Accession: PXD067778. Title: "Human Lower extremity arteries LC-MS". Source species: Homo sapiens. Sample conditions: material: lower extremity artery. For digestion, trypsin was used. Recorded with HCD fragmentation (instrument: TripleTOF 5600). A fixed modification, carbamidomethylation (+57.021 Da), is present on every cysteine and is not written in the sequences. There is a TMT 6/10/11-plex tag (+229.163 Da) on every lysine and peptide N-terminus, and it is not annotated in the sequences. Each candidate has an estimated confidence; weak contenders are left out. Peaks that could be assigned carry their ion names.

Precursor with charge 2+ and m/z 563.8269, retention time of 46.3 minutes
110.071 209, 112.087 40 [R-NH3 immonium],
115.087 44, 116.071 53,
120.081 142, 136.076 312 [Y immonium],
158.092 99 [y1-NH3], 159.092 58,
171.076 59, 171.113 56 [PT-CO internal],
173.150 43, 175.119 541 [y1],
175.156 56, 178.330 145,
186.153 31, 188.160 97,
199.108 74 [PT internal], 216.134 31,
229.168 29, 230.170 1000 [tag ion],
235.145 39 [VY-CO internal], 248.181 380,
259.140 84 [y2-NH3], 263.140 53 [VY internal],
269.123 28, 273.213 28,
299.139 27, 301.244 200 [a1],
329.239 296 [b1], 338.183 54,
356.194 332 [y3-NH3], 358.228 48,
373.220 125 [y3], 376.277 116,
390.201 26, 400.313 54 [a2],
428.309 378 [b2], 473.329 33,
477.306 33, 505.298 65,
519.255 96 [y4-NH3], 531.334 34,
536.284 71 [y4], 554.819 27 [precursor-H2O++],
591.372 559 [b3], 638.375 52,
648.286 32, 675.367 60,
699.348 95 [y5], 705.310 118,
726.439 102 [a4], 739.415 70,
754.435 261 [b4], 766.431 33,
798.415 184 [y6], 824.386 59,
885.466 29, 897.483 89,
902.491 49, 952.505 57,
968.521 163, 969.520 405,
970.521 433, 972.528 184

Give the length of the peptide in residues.
A total of 7 residues.

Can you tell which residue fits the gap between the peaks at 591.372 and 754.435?
The match is tyrosine (Y): gap 163.063, residue mass 163.063.

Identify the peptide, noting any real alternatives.
- VVYYPTR, 99%

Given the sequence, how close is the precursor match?
The theoretical m/z is 563.8265, which gives an error of +0.6 ppm.